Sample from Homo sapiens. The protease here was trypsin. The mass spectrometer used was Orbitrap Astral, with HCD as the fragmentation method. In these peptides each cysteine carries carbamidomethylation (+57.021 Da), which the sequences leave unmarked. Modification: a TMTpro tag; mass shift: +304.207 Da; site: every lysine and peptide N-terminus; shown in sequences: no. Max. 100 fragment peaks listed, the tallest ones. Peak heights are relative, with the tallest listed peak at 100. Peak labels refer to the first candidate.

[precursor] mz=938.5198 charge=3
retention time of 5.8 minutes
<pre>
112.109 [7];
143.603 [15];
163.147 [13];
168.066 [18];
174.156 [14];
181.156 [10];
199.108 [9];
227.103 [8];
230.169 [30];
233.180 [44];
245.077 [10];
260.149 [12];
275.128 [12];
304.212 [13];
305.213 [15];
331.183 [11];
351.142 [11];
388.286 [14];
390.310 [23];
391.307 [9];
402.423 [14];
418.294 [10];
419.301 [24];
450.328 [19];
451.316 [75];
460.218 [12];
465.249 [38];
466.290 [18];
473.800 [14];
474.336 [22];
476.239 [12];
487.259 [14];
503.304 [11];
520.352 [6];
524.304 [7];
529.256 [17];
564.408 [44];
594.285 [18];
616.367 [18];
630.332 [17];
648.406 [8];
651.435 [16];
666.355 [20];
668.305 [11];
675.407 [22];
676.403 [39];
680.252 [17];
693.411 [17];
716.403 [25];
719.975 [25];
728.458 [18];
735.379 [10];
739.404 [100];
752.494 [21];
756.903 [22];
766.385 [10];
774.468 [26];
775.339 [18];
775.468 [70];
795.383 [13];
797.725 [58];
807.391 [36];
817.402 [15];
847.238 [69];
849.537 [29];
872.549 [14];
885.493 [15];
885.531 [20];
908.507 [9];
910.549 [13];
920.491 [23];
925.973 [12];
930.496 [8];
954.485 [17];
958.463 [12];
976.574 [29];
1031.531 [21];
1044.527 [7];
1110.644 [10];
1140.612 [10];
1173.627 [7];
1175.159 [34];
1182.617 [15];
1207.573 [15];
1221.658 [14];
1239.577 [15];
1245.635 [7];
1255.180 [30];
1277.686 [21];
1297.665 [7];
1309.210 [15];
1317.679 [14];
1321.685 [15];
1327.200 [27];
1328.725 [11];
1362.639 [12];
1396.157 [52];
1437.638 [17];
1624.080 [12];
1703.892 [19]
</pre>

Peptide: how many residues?
16 residues in total.

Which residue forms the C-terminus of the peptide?
The residue is lysine (K).

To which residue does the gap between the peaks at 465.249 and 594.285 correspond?
The observed gap, 129.036, agrees with the residue mass of glutamate (E), 129.043.

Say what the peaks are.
{"451.32": "y1", "564.41": "y2", "651.44": "y3", "752.49": "y4", "849.54": "y5", "1110.64": "y7", "1175.16": "y15^2+", "465.25": "b1", "594.29": "b2", "958.46": "b5", "739.40": "b7^2+", "1703.89": "b9", "925.97": "b10^2+", "1031.53": "b12^2+", "1221.66": "y8-H2O", "976.57": "y12-NH3^2+", "1173.63": "b15-NH3^2+", "460.22": "int. FNPT", "305.21": "intact tag"}

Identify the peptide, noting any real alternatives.
CEHNLSKPEFNPTSIK, probability 0.99

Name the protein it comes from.
Dynactin subunit 4 (DCTN4, Q9UJW0), residues 280 to 295.